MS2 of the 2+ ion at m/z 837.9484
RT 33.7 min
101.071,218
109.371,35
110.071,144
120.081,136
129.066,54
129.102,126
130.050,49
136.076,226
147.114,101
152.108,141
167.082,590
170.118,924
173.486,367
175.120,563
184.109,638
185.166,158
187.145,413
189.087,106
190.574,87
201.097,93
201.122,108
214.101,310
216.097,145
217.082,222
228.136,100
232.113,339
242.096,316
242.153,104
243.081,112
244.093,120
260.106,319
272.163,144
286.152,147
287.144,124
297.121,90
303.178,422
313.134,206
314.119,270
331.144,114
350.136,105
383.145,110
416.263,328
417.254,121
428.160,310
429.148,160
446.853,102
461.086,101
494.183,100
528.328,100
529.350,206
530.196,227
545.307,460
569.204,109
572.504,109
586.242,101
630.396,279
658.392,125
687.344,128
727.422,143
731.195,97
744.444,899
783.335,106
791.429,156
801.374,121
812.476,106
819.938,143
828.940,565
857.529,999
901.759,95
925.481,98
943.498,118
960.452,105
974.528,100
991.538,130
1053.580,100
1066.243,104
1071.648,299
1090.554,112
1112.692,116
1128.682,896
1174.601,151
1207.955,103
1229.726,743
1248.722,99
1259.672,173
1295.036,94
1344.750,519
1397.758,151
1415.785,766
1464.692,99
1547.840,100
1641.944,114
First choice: QMADTGK(hib)LNTLLQR
ID confidence: 90%
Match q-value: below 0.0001; Protein match: Heterogeneous nuclear ribonucleoprotein U (Hnrnpu, Q8VEK3); Location: 521-534; Taxon: Mus musculus; Precursor neutral mass: 1673.882 Da
Annotation: 101.071 is a1, 175.120 is y1, 189.087 is internal-DT-CO, 216.097 is internal-NT, 217.082 is internal-DT, 228.136 is internal-LN, 232.113 is a2, 242.096 is b2-H2O, 242.153 is internal-LQ, 243.081 is b2-NH3, 260.106 is b2, 272.163 is internal-GK(hib), 286.152 is y2-NH3, 303.178 is y2, 313.134 is b3-H2O, 314.119 is b3-NH3, 331.144 is b3, 416.263 is y3, 428.160 is b4-H2O, 429.148 is b4-NH3, 529.350 is y4, 530.196 is b5-NH3, 630.396 is y5, 727.422 is y6-NH3, 744.444 is y6, 828.940 is parent-H2O^2+, 857.529 is y7, 1071.648 is y8, 1128.682 is y9, 1229.726 is y10, 1344.750 is y11, 1397.758 is y12-H2O, 1415.785 is y12

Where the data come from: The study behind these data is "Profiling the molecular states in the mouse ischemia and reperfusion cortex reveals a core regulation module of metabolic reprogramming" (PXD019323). The sample material stems from Mus musculus. Brain tissue lysed in 8 M urea, reduced, alkylated, trypsin digested; lactylpeptides enriched with pan anti-lactyllysine antibody beads; nanoLC (EASY-nLC 1000, 15 cm C18) on Q Exactive Plus, DDA top 12. The enzyme used for digestion was trypsin. Mass spectrometer: Q Exactive Plus. Fragmentation method: HCD.